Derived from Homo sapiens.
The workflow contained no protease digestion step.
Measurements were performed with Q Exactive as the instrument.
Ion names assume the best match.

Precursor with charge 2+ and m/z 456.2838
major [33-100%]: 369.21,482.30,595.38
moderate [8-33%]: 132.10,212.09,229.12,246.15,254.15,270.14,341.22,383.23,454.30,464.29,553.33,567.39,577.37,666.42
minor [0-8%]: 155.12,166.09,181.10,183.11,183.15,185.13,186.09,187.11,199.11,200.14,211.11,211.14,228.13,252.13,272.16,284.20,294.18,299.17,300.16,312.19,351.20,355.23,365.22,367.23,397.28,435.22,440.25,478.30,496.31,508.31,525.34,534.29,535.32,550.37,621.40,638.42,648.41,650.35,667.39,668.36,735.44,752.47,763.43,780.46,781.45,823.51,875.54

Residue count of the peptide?
It has 9 residues.

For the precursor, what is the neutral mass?
Using (m/z − 1.00728) × 2, the mass is 910.553 Da.

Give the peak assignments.
* 482.30 = b5
* 595.38 = b6
* 369.21 = int. PTAV
* 454.30 = a5
* 254.15 = int. TAV-H2O
* 383.23 = b4
* 553.33 = int. PTAVIA
* 567.39 = a6
* 132.10 = y1
* 270.14 = int. PTA
* 666.42 = b7
* 464.29 = b5-H2O
* 229.12 = y2-NH3
* 246.15 = y2
* 577.37 = b6-H2O
* 355.23 = a4
* 186.09 = int. AN
* 781.45 = y8-NH3
* 252.13 = int. PTA-H2O
* 780.46 = b8
* 284.20 = a3
* 365.22 = b4-H2O
* 312.19 = b3
* 272.16 = int. TAV
* 300.16 = y3-NH3
* 299.17 = y3-H2O
* 638.42 = a7
* 752.47 = a8
* 228.13 = y2-H2O
* 185.13 = int. IA
* 199.11 = int. PT
* 648.41 = b7-H2O
* 294.18 = b3-H2O
* 211.14 = b2
* 183.15 = a2
* 181.10 = int. PT-H2O
* 763.43 = b8-NH3

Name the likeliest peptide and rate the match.
1) LPTAVIANL (98%)